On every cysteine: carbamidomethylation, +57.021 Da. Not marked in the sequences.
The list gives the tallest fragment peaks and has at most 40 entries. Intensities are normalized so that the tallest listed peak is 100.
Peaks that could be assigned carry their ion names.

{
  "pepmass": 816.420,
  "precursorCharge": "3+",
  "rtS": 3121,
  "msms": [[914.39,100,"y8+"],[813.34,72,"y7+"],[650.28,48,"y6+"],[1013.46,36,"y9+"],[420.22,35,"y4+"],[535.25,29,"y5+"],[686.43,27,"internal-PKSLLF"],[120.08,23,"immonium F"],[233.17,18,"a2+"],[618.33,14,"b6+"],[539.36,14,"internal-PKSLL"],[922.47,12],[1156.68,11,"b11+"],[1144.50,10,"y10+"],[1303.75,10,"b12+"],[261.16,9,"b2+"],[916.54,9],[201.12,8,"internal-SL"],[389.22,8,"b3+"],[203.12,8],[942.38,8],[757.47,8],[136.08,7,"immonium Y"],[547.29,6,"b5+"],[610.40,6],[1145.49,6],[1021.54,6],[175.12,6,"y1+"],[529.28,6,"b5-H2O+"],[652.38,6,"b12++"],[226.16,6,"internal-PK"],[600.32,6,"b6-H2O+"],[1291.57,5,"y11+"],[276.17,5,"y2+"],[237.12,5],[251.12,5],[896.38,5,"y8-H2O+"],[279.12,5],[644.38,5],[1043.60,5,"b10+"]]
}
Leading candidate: FIQSAAPKSLLFMVTYDDGSTR
Reliability: 0.99
Other possibilities: -
PTMs: none | Formula: C110H171N27O34S | Calculated mass: 2446.2202 Da | Intensity explained: 87% | Taxon: Homo sapiens | Neutral mass: 2446.238 Da

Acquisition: Sampled organism(s): Homo sapiens. The peptides come from proteins digested with trypsin. Which fragmentation method? HCD.